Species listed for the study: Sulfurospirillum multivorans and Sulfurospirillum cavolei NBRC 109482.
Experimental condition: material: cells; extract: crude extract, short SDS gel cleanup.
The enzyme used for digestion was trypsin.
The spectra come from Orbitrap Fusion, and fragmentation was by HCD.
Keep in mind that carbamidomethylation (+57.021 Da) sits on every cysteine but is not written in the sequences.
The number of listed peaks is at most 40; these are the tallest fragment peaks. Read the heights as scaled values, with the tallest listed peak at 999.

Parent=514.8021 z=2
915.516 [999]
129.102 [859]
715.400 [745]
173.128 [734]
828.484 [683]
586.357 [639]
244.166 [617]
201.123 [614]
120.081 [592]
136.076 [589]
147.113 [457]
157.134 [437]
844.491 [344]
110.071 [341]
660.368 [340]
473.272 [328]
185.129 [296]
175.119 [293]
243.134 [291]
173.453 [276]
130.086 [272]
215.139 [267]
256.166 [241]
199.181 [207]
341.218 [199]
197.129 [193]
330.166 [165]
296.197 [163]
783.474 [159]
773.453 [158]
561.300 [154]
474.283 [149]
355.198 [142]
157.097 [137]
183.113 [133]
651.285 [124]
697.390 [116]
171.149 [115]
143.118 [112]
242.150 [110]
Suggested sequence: ISLELTQPK - 99%
Mods: none
Molecular formula: C46H81N11O15
Calculated monoisotopic mass: 1027.5914 Da
Error: -1.7 ppm
Cleavages seen: 7 of 8
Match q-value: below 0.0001
Source protein: Protein-disulfide reductase (dsbD, A0AA86AP44)
Location: 61-69
Protein's organism: Sulfurospirillum multivorans
Fragment matches: 915.516 y8 | 129.102 y1-H2O | 715.400 y6 | 173.128 a2 | 828.484 y7 | 586.357 y5 | 244.166 y2 | 201.123 b2 | 147.113 y1 | 473.272 y4 | 243.134 int LE | 130.086 y1-NH3 | 215.139 int LT | 197.129 int LT-H2O | 330.166 int SLE | 296.197 b3-H2O | 355.198 y3-NH3 | 183.113 b2-H2O | 697.390 y6-H2O